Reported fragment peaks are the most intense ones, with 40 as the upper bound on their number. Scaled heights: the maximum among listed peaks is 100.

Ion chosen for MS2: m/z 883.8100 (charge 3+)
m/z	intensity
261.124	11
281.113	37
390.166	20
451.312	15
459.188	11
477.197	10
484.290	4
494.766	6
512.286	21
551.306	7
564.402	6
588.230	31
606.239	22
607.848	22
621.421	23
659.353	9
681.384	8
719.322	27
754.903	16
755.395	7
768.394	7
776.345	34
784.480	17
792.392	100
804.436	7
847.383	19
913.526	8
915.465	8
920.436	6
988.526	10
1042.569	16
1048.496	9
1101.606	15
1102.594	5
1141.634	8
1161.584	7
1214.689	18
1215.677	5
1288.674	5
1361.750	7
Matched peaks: [(451.312, "y1"), (564.402, "y2"), (621.421, "y3"), (784.480, "y4"), (913.526, "y5"), (1042.569, "y6"), (1141.634, "y7"), (1288.674, "y8"), (988.526, "b7"), (1101.606, "b8"), (1214.689, "b9"), (1361.750, "b10")]
Match: [+304.2054]-TGPLEADILFM[+15.9949]VEEYGLK[+304.2054], 0.99
PTMs: an iTRAQ 8-plex tag on the N-terminus, oxidation on M11 and an iTRAQ 8-plex tag on K18
Monoisotopic mass: 2648.4233 Da
Intensity explained: 24%
Bonds covered: 11 of 17
Source protein: Heme oxygenase (PTTT1_LOCUS25981, A0A8J9T710)
Protein positions: 129-146
Stretches of unproven order: T1-D7

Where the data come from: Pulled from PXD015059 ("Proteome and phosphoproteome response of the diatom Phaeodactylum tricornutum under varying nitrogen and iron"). Organism of origin: Phaeodactylum tricornutum. Experimental condition: material: cells. Enzyme used for proteolysis: trypsin. Which instrument? LTQ Orbitrap Velos.